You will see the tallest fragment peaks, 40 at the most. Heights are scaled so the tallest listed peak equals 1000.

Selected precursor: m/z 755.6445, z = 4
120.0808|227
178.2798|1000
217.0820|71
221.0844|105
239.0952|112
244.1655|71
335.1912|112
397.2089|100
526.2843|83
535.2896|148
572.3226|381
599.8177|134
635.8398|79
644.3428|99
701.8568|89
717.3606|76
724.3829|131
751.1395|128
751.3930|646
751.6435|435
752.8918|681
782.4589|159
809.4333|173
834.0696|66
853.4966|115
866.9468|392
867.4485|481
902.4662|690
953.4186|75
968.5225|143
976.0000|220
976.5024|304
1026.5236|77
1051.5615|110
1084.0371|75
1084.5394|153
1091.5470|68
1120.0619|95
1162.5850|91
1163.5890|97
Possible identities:
* KAQMLPLADTFADIGATIADNFQTNKPK 99%
Calculated mass: 3018.5485 Da | Error: +0.1 ppm | Measured neutral mass: 3018.549 Da
Marked peaks: [(902.4662, "y(17)++"), (752.8918, "y(14)++"), (751.3930, "parent-NH3++++"), (867.4485, "y(16)++ isotope"), (751.6435, "parent-NH3++++ isotope"), (866.9468, "y(16)++"), (572.3226, "b(5)+"), (976.5024, "y(18)++ isotope"), (120.0808, "F immonium"), (976.0000, "y(18)++"), (809.4333, "y(15)++"), (782.4589, "b(7)+"), (1084.5394, "y(20)++ isotope"), (535.2896, "b(10)++"), (968.5225, "b(9)+"), (599.8177, "b(11)-H2O++"), (724.3829, "y(13)++"), (751.1395, "parent-H2O++++"), (853.4966, "b(8)+"), (335.1912, "b(6)++"), (1051.5615, "b(10)-H2O+"), (397.2089, "PLAD internal"), (644.3428, "b(12)++"), (1163.5890, "y(10)+ isotope"), (1162.5850, "y(10)+"), (701.8568, "b(13)++"), (526.2843, "b(10)-H2O++"), (1026.5236, "y(19)++"), (1084.0371, "y(20)++"), (244.1655, "y(2)+"), (217.0820, "DT internal"), (1091.5470, "y(9)+")]

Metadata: The sample was prepared from Bacillus subtilis subsp. subtilis str. 168. Experimental condition: strain: 168; material: cells, soluble proteome; treatment: in-cell crosslinking with DSSO; extract: crosslinked peptides enriched by cation exchange and size exclusion chromatography. Protein cleavage by trypsin. MS/MS acquired on Orbitrap Fusion Lumos.